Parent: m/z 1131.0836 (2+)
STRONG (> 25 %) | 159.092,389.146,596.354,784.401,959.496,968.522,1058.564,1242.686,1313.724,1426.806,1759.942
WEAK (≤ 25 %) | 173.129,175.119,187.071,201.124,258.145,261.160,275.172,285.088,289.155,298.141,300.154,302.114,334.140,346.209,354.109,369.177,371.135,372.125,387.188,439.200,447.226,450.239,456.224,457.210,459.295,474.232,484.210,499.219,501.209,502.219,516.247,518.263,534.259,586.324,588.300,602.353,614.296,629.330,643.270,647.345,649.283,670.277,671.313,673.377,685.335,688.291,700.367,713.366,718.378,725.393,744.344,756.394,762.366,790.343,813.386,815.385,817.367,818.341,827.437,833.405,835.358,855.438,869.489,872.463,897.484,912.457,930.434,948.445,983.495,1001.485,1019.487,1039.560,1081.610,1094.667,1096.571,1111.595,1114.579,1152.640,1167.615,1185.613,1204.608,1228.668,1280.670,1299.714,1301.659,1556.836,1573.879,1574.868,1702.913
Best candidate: WDSLGEFLALAVSFEHLAQK
Confidence: very high, 99%
Other contenders: none close
Modified residues: none; Calculated monoisotopic mass: 2260.1528 Da; Matched intensity: 61%; Backbone bonds with an ion: 16 of 19; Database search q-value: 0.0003; Organism: Streptomyces rimosus; Order taken from the database: W1-D2, L10-A11, Q19-K20
Peak identities:
  1313.724 y12+
  1242.686 y11+
  959.496 y8+
  1426.806 y13+
  1058.564 y9+
  1759.942 y16+
  596.354 y5+
  389.146 b3+
  159.092 imm(W)
  855.438 y7-NH3+
  1573.879 y14+
  302.114 b2+
  872.463 y7+
  725.393 y6+
  346.209 y3+
  371.135 b3-H2O+
  334.140 internal-GEF
  459.295 y4+
  1702.913 y15+
  835.358 b7+
  258.145 y2-NH3+
  1019.487 b9+
  447.226 internal-LGEF
  688.291 b6+
  387.188 internal-SLGE
  948.445 b8+
  201.124 internal-SL
  930.434 b8-H2O+
  261.160 internal-FL
  187.071 internal-GE
  300.154 internal-LGE
  670.277 b6-H2O+
  275.172 y2+
  501.209 internal-SFEH
  173.129 internal-SL-CO
  1556.836 y14-NH3+
  1111.595 y10-H2O+

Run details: The sample derives from Streptomyces rimosus subsp. rimosus. Sample conditions: material: cells. Digestion: trypsin. Instrument of acquisition: Q Exactive HF. Fragment m/z values are singly charged equivalents where a charge could be assigned, and as recorded otherwise.